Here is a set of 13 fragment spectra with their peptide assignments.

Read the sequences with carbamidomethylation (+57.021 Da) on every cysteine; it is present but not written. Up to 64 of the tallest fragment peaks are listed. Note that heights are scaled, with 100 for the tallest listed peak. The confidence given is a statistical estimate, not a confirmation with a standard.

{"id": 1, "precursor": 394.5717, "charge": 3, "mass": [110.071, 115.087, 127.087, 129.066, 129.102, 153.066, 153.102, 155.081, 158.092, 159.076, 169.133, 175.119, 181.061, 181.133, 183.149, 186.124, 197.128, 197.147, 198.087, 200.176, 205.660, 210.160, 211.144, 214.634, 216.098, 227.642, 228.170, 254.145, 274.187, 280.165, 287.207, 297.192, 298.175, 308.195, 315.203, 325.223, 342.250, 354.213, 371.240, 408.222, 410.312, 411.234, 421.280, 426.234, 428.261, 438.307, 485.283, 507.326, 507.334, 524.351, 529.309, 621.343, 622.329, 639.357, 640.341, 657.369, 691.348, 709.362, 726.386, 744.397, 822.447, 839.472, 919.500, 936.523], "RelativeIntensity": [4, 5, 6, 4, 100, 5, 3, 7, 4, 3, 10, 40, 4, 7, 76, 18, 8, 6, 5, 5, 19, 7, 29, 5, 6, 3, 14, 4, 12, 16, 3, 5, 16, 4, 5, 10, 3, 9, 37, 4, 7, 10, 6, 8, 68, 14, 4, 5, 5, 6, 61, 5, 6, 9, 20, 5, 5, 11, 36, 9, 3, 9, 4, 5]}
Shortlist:
1) KVPISQTGPVR (secure, 99%)
Elemental formula: C52H92N16O15; Matched intensity: 64%; Backbone bonds with an ion: 9 of 10; Neutral mass: 1180.693 Da
Peak identities: 127.087 int. GP-CO, 155.081 int. GP, 158.092 y(1)-NH3, 159.076 int. TG, 169.133 int. VP-CO, 175.119 y(1), 186.124 y(3)(2+), 197.128 int. VP, 198.087 int. SQ-H2O, 200.176 a(2), 210.160 b(2)-H2O, 211.144 b(2)-NH3, 214.634 y(4)(2+), 216.098 int. SQ, 228.170 b(2), 274.187 y(2), 280.165 int. PIS-H2O, 298.175 int. PIS, 308.195 b(3)-NH3, 325.223 b(3), 354.213 y(3)-NH3, 371.240 y(3), 410.312 a(4), 411.234 y(4)-NH3, 421.280 b(4)-NH3, 426.234 int. PISQ, 428.261 y(4), 438.307 b(4), 507.326 b(5)-H2O, 529.309 y(5), 639.357 y(6)-H2O, 640.341 y(6)-NH3, 657.369 y(6), 726.386 y(7)-H2O, 744.397 y(7), 839.472 y(8)-H2O, 936.523 y(9)-H2O

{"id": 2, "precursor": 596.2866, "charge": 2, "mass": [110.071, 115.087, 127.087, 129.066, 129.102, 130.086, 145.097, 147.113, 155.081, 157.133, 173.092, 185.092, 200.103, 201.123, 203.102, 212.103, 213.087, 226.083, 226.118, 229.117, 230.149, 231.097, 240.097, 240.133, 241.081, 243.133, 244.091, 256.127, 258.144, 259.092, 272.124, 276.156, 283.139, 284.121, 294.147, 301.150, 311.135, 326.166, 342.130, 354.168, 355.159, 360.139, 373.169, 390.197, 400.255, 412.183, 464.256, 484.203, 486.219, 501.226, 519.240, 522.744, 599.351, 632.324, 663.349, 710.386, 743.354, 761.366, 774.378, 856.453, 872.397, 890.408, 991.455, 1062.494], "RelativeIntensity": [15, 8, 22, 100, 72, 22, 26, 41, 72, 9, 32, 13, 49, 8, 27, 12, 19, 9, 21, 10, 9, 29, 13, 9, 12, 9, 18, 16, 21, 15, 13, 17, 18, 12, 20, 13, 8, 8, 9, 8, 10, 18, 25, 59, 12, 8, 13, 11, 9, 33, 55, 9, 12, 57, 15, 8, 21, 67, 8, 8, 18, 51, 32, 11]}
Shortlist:
1) GDVEQAQGLM(ox)K (probable, 90%)
Elemental formula: C48H82N14O19S; Matched intensity: 17%; Backbone bonds with an ion: 5 of 10; Neutral mass: 1190.559 Da
Peak identities: 129.102 y(1)-H2O, 130.086 y(1)-NH3, 147.113 y(1), 230.149 y(2)-CH4SO, 272.124 b(3), 294.147 y(2), 400.255 y(4)-CH4SO, 464.256 y(4), 599.351 y(6)-CH4SO, 663.349 y(6), 774.378 y(7)-NH3, 856.453 y(8)-CH4SO
Likely co-fragmented peptide: GAATEEIENEK, charge 2, m/z 595.78; its peaks: 129.066 b(2), 200.103 b(3), 276.156 y(2), 301.150 b(4), 390.197 y(3), 519.240 y(4), 632.324 y(5), 761.366 y(6), 890.408 y(7), 991.455 y(8), 1062.494 y(9)

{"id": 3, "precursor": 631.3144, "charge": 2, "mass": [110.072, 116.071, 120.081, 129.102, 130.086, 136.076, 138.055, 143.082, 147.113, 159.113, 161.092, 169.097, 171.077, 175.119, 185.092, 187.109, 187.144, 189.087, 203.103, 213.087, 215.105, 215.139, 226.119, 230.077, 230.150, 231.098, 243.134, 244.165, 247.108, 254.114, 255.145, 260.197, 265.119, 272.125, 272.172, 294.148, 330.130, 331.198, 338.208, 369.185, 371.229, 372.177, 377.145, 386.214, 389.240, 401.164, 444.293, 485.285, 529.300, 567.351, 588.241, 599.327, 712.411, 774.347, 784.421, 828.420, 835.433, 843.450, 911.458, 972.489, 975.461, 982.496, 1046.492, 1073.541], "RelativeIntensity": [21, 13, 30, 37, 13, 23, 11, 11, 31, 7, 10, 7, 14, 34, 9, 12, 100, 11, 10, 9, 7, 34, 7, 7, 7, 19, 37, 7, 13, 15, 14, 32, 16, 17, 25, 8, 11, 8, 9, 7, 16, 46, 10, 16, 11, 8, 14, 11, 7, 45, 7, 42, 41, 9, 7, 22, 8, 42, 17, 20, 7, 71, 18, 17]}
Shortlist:
1) STTEMINVNPR (secure, 99%)
Elemental formula: C51H88N16O19S; Matched intensity: 27%; Backbone bonds with an ion: 9 of 10; Neutral mass: 1260.614 Da
Peak identities: 161.092 a(2), 171.077 b(2)-H2O, 175.119 y(1), 189.087 b(2), 255.145 y(2)-NH3, 272.125 b(3)-H2O, 272.172 y(2), 369.185 y(3)-NH3, 386.214 y(3), 401.164 b(4)-H2O, 485.285 y(4), 599.327 y(5), 712.411 y(6), 843.450 y(7), 972.489 y(8), 1073.541 y(9)

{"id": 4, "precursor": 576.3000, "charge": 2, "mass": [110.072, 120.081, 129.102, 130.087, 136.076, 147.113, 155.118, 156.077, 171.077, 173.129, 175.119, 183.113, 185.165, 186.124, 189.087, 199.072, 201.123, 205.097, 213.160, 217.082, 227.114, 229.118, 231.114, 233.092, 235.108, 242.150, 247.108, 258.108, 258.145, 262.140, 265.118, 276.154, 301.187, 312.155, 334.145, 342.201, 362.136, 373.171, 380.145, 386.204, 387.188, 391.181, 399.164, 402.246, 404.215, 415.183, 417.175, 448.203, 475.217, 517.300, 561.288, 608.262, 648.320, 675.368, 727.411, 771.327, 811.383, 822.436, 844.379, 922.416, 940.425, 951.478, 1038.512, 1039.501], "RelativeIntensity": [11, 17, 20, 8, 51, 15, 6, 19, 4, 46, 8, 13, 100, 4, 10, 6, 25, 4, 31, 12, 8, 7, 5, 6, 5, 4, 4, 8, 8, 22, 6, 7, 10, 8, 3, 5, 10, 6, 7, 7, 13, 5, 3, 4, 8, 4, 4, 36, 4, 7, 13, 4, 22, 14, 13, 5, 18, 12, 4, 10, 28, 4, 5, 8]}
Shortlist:
1) LSEFGTIQEK (secure, 99%)
Elemental formula: C51H82N12O18; Matched intensity: 30%; Backbone bonds with an ion: 8 of 9; Neutral mass: 1150.585 Da
Peak identities: 120.081 Imm-F, 129.102 y(1)-H2O, 130.087 y(1)-NH3, 147.113 y(1), 173.129 a(2), 183.113 b(2)-H2O, 201.123 b(2), 258.145 y(2)-H2O, 276.154 y(2), 312.155 b(3)-H2O, 386.204 y(3)-H2O, 387.188 y(3)-NH3, 404.215 y(3), 517.300 y(4), 675.368 y(6), 822.436 y(7), 951.478 y(8), 1038.512 y(9)

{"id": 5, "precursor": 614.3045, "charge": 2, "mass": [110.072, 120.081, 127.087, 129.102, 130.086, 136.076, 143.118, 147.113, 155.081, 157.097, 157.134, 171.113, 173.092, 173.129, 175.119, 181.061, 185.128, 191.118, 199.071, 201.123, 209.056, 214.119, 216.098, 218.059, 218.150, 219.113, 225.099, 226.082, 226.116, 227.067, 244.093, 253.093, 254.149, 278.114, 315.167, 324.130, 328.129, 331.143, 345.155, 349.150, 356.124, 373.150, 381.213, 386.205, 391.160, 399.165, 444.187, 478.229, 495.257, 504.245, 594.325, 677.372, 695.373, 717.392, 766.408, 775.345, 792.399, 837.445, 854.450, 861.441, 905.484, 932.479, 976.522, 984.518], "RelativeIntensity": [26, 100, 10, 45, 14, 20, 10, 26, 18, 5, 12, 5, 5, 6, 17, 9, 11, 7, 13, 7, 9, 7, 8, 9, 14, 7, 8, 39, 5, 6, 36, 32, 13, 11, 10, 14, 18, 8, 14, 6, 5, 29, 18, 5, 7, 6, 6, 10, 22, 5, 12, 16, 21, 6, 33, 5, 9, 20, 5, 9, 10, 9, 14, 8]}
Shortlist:
1) ENFAATVNYAK (secure, 99%)
Elemental formula: C55H82N14O18; Matched intensity: 62%; Backbone bonds with an ion: 9 of 10; Neutral mass: 1226.594 Da
Peak identities: 120.081 Imm-F, 129.102 y(1)-H2O, 130.086 y(1)-NH3, 136.076 Imm-Y, 147.113 y(1), 155.081 int. AT-H2O, 173.092 int. AT, 191.118 int. FA-CO, 201.123 y(2)-NH3, 214.119 int. VN, 216.098 a(2), 218.150 y(2), 219.113 int. FA, 226.082 b(2)-H2O, 227.067 b(2)-NH3, 244.093 b(2), 278.114 int. NY, 315.167 int. TVN, 349.150 int. NYA, 373.150 b(3)-H2O, 381.213 y(3), 386.205 int. ATVN, 391.160 b(3), 444.187 b(4)-H2O, 478.229 y(4)-NH3, 495.257 y(4), 594.325 y(5), 695.373 y(6), 766.408 y(7), 837.445 y(8), 984.518 y(9)

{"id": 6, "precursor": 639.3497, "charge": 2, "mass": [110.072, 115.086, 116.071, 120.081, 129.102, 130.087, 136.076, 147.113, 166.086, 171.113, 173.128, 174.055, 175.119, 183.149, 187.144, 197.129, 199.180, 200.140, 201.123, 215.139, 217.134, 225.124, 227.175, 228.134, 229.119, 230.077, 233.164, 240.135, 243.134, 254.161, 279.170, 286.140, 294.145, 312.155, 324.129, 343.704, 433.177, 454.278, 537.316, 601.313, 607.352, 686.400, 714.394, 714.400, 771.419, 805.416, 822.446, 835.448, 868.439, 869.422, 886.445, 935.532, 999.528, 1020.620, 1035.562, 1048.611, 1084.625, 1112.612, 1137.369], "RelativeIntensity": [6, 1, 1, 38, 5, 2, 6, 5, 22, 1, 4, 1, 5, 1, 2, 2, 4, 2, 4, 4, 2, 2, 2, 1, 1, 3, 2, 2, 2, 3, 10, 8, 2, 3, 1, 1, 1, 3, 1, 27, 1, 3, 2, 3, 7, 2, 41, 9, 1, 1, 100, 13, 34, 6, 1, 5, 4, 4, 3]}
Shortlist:
1) ELSLPMFTALR (probable, 90%)
Elemental formula: C58H96N14O16S; Matched intensity: 15%; Backbone bonds with an ion: 4 of 10; Neutral mass: 1276.685 Da
Peak identities: 120.081 Imm-F, 175.119 y(1), 215.139 a(2), 225.124 b(2)-H2O, 243.134 b(2), 312.155 b(3)-H2O, 607.352 y(5), 835.448 y(7), 1035.562 y(9)

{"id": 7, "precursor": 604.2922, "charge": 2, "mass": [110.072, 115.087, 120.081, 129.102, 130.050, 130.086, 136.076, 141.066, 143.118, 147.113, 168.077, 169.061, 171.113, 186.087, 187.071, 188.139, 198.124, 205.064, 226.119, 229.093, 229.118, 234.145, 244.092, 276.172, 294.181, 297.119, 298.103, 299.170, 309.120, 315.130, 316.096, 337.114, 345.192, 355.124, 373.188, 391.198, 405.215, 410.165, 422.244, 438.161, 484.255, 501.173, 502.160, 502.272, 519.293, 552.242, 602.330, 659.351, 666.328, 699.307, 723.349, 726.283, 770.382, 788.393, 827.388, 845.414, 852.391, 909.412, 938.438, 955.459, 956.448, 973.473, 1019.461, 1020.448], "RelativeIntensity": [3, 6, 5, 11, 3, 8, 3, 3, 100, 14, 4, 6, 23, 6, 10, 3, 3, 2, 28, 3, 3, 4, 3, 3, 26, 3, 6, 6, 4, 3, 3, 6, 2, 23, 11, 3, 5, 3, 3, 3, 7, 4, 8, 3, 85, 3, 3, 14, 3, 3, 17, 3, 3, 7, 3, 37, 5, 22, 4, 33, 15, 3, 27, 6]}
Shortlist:
1) GIQGEGM(ox)PQFK (secure, 99%)
Elemental formula: C52H82N14O17S; Matched intensity: 74%; Backbone bonds with an ion: 9 of 10; Neutral mass: 1206.570 Da
Peak identities: 120.081 Imm-F, 129.102 y(1)-H2O, 130.086 y(1)-NH3, 143.118 a(2), 147.113 y(1), 169.061 int. GE-H2O, 171.113 b(2), 186.087 int. QG, 187.071 int. GE, 198.124 int. PQ-CO, 205.064 int. GM(ox), 226.119 int. PQ, 244.092 int. GEG, 276.172 y(2)-H2O, 294.181 y(2), 297.119 int. QGE-H2O, 299.170 b(3), 315.130 int. QGE, 373.188 int. PQF, 405.215 y(3)-NH3, 422.244 y(3), 519.293 y(4), 602.330 y(5)-CH4SO, 659.351 y(6)-CH4SO, 666.328 y(5), 723.349 y(6), 788.393 y(7)-CH4SO, 845.414 y(8)-CH4SO, 852.391 y(7), 909.412 y(8), 973.473 y(9)-CH4SO, 1019.461 y(9)-H2O, 1020.448 y(9)-NH3

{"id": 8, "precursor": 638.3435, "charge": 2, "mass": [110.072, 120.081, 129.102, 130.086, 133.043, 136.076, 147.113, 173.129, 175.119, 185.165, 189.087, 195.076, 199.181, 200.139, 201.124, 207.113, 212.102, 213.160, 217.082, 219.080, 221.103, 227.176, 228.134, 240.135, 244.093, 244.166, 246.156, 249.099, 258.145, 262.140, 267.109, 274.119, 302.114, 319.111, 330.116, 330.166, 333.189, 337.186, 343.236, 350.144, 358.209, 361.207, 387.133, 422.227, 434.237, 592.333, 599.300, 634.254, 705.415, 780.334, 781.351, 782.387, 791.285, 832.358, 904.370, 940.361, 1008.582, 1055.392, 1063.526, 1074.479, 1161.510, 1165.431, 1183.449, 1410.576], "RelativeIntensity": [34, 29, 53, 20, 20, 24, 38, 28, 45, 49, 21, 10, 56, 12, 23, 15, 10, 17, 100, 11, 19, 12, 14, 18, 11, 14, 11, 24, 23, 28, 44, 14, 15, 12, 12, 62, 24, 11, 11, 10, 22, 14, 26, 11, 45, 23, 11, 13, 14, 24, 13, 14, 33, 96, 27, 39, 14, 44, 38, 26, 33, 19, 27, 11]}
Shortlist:
1) VLDNELGLSSTK (probable, 90%)
Elemental formula: C54H94N14O21; Matched intensity: 16%; Backbone bonds with an ion: 5 of 11; Neutral mass: 1274.672 Da
Peak identities: 129.102 y(1)-H2O, 130.086 y(1)-NH3, 147.113 y(1), 185.165 a(2), 213.160 b(2), 422.227 y(4), 592.333 y(6), 705.415 y(7), 1063.526 y(10)

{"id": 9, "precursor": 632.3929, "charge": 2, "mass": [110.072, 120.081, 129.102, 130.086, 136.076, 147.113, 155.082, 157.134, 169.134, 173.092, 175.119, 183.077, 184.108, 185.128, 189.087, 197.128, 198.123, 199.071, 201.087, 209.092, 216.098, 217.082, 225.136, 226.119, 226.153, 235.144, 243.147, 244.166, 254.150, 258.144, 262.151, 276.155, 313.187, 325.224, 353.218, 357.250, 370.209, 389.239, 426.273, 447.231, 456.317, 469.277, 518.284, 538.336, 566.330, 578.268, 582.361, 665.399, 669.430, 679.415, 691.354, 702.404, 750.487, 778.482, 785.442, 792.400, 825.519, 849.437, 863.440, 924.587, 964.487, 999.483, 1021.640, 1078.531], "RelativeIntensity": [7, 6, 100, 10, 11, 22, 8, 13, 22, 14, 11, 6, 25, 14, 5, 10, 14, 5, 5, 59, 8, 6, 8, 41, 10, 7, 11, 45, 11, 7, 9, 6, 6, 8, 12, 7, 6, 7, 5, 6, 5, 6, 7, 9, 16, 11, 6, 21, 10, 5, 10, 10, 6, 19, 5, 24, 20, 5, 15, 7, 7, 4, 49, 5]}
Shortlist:
1) NKPVGVGGVVLPK (secure, 99%)
Elemental formula: C58H102N16O15; Matched intensity: 44%; Backbone bonds with an ion: 8 of 12; Neutral mass: 1262.771 Da
Peak identities: 129.102 y(1)-H2O, 130.086 y(1)-NH3, 147.113 y(1), 225.136 b(2)-H2O, 226.119 b(2)-NH3, 226.153 y(2)-H2O, 243.147 b(2), 244.166 y(2), 254.150 int. PVG, 313.187 int. VGVG, 325.224 int. KPV, 353.218 int. PVGV, 357.250 y(3), 456.317 y(4), 669.430 y(7), 825.519 y(9), 924.587 y(10), 1021.640 y(11)

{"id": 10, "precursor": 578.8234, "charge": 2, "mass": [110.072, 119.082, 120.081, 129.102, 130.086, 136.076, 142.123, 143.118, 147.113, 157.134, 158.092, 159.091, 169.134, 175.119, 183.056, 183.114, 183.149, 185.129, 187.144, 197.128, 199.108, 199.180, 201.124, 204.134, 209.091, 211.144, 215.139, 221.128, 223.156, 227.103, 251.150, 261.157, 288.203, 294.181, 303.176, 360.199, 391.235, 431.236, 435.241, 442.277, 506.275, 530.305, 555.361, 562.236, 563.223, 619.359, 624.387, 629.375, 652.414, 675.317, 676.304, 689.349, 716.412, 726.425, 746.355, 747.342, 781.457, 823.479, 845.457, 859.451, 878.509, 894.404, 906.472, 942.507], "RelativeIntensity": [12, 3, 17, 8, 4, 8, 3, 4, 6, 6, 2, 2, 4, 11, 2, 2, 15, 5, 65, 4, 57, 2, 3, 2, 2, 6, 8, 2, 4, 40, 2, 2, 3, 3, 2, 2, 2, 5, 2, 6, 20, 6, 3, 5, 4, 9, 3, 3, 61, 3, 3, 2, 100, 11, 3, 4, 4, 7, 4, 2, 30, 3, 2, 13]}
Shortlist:
1) TIPEPIAM(ox)IR (secure, 99%)
Elemental formula: C51H89N13O15S; Matched intensity: 54%; Backbone bonds with an ion: 8 of 9; Neutral mass: 1155.632 Da
Peak identities: 158.092 y(1)-NH3, 175.119 y(1), 187.144 a(2), 197.128 b(2)-H2O, 215.139 b(2), 288.203 y(2), 294.181 b(3)-H2O, 435.241 y(3), 442.277 y(4)-CH4SO, 506.275 y(4), 555.361 y(5)-CH4SO, 619.359 y(5), 652.414 y(6)-CH4SO, 716.412 y(6), 781.457 y(7)-CH4SO, 845.457 y(7), 878.509 y(8)-CH4SO, 942.507 y(8)

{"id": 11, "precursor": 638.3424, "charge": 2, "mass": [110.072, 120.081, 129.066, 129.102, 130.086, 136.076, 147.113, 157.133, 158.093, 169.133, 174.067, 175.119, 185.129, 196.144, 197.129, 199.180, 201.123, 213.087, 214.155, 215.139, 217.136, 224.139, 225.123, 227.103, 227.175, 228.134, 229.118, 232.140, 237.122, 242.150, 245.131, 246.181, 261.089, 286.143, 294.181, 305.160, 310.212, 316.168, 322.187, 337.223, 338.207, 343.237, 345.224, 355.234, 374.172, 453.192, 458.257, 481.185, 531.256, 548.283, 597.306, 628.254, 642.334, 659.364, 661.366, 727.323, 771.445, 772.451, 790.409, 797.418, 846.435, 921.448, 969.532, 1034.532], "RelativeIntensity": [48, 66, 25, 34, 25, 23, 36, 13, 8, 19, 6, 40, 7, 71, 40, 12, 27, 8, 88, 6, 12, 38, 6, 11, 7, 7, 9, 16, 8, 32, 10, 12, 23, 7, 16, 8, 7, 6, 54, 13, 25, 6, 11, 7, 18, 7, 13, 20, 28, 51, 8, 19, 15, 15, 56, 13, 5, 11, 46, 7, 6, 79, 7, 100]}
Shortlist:
1) QIIMELPEFR (secure, 99%)
Elemental formula: C58H94N14O16S; Matched intensity: 57%; Backbone bonds with an ion: 7 of 9; Neutral mass: 1274.670 Da
Peak identities: 120.081 Imm-F, 158.093 y(1)-NH3, 175.119 y(1), 199.180 int. II-CO, 214.155 a(2), 217.136 int. IM-CO, 224.139 b(2)-H2O, 225.123 b(2)-NH3, 227.103 int. PE, 227.175 int. II, 242.150 b(2), 245.131 int. IM, 261.089 int. ME, 305.160 y(2)-NH3, 322.187 y(2), 337.223 b(3)-H2O, 338.207 b(3)-NH3, 355.234 b(3), 374.172 int. IME, 531.256 y(4)-NH3, 548.283 y(4), 597.306 b(5)-H2O, 661.366 y(5), 790.409 y(6), 921.448 y(7), 1034.532 y(8)

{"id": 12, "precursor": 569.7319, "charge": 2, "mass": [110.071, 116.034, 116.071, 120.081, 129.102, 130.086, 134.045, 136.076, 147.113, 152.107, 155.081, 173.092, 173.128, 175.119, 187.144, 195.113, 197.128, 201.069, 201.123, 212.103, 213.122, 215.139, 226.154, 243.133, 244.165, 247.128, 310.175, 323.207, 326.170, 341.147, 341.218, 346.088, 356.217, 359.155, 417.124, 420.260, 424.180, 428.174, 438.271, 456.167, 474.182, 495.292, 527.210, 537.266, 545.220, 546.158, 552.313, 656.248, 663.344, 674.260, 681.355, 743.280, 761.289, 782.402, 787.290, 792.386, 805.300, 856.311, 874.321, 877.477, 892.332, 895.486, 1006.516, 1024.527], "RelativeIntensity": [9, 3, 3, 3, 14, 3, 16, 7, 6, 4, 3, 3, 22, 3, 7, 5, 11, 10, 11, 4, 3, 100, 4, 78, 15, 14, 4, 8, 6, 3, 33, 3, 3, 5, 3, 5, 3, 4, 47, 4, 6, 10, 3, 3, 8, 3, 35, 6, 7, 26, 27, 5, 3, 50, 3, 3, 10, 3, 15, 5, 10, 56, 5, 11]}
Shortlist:
1) KDDDAEMSLD (secure, 99%)
Elemental formula: C44H71N11O22S; Matched intensity: 17%; Backbone bonds with an ion: 7 of 9; Neutral mass: 1137.449 Da
Peak identities: 116.034 y(1)-H2O, 134.045 y(1), 247.128 y(2), 341.147 b(3)-H2O, 359.155 b(3), 456.167 b(4)-H2O, 474.182 b(4), 527.210 b(5)-H2O, 545.220 b(5), 656.248 b(6)-H2O, 674.260 b(6), 787.290 b(7)-H2O, 805.300 b(7), 874.321 b(8)-H2O, 892.332 b(8)

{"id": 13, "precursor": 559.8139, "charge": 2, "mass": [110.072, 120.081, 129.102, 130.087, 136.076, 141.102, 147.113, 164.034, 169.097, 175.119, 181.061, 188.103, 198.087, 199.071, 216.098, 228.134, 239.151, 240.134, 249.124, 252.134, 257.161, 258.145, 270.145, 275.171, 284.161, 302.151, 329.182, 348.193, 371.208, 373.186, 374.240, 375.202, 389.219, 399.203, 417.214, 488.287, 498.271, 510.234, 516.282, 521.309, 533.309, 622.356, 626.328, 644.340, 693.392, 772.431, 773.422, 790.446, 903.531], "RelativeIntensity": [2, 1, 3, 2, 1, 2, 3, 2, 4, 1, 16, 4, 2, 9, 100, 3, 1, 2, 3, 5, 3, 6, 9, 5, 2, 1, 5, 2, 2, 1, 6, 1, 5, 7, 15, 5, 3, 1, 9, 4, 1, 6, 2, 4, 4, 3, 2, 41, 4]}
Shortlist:
1) SQIPATFVQK (secure, 99%)
Elemental formula: C51H83N13O15; Matched intensity: 83%; Backbone bonds with an ion: 8 of 9; Neutral mass: 1117.613 Da
Peak identities: 120.081 Imm-F, 129.102 y(1)-H2O, 130.087 y(1)-NH3, 141.102 int. PA-CO, 147.113 y(1), 169.097 int. PA, 188.103 a(2), 198.087 b(2)-H2O, 199.071 b(2)-NH3, 216.098 b(2), 228.134 int. VQ, 249.124 int. TF, 252.134 int. PAT-H2O, 257.161 y(2)-H2O, 258.145 y(2)-NH3, 270.145 int. PAT, 275.171 y(2), 329.182 b(3), 348.193 int. TFV, 374.240 y(3), 375.202 int. FVQ, 417.214 int. PATF, 516.282 int. PATFV, 521.309 y(4), 622.356 y(5), 644.340 int. PATFVQ, 693.392 y(6), 772.431 y(7)-H2O, 773.422 y(7)-NH3, 790.446 y(7), 903.531 y(8)

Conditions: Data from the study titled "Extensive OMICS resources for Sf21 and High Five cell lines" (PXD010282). Species in the dataset: Spodoptera frugiperda and Trichoplusia ni. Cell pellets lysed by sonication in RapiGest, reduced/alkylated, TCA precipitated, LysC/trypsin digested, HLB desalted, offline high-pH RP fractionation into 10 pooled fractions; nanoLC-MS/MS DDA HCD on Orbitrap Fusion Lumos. The sample was digested using trypsin. These are deconvoluted peaks, so an ion of higher charge, the precursor included, can appear at its 1+ m/z.